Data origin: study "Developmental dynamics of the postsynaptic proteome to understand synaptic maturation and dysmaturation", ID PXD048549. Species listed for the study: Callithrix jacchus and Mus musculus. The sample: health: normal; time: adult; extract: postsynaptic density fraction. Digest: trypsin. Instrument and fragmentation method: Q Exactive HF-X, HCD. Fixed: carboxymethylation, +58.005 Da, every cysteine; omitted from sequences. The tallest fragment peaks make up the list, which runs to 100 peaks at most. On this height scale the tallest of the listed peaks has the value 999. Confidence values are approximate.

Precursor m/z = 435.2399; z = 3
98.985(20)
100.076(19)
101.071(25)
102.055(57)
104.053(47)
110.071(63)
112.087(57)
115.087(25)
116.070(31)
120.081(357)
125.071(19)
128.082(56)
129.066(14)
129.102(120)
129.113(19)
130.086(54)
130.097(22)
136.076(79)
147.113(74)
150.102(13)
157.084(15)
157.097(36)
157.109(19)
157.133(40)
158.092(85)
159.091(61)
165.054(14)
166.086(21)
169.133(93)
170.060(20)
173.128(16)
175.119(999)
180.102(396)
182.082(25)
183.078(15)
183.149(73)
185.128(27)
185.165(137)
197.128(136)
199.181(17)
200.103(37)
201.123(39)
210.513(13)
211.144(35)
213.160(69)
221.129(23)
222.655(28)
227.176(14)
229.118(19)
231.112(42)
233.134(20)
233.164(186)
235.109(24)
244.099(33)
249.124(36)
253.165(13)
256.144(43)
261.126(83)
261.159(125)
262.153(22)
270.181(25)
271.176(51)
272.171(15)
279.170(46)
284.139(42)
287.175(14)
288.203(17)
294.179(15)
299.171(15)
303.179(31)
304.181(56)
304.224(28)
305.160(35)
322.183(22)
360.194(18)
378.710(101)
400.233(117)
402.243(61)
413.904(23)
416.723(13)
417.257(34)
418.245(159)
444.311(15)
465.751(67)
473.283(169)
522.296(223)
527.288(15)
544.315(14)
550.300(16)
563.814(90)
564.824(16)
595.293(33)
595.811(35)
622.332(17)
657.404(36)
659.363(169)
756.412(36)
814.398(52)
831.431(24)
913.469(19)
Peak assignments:
175.12,y1
444.31,y3
222.66,y3++
287.18,y4++
831.43,y6
465.75,y7++
522.30,y8++
595.81,y9++
261.13,b2
473.28,b4
157.11,y1-H2O
158.09,y1-NH3
814.40,y6-NH3
913.47,y7-NH3
563.81,y9-CH4SO++
197.13,b2-CH4SO
233.13,a2
413.90,precursor-CH4SO+++
360.19,internal M[Oxidation]LV
102.06,Imm-E
104.05,Imm-M
112.09,Imm-R-NH3
129.11,Imm-R
Assignment: LM[Oxidation]LVEEELRR 99%
Modified residues: oxidation on M2; Formula: C55H98N16O18S; Error: +1.0 ppm; Explained intensity: 36%; Bond coverage: 7 of 9; Neutral mass: 1302.698 Da; Stretches of unproven order: L8-R9